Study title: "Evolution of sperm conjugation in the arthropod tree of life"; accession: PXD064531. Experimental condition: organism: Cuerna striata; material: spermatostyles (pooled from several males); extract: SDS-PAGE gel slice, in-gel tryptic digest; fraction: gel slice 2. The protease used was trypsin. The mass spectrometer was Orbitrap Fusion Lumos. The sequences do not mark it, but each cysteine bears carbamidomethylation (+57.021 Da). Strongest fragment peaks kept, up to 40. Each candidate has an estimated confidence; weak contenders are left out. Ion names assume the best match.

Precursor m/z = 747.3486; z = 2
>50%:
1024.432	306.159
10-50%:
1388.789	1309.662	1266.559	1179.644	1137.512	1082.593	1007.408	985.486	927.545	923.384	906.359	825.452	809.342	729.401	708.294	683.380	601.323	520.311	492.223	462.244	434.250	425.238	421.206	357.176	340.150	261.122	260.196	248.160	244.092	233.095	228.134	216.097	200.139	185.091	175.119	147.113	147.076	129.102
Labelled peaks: 175.119 -> y(1); 200.139 -> a(2); 216.097 -> internal-TN; 228.134 -> b(2); 244.092 -> internal-NE; 306.159 -> y(2); 340.150 -> b(3)-NH3; 357.176 -> b(3); 492.223 -> y(4); 708.294 -> y(6); 809.342 -> y(7); 906.359 -> y(8)-NH3; 923.384 -> y(8); 1007.408 -> y(9)-NH3; 1024.432 -> y(9); 1137.512 -> y(10); 1266.559 -> y(11)
Putative peptide: INELTNTTDADMR [0.99]
Monoisotopic mass: 1492.6828 Da | Error: -0.1 ppm | Precursor neutral mass: 1492.683 Da | Order not fixed by the main ion series: I1-N2, T8-D9, A10-D11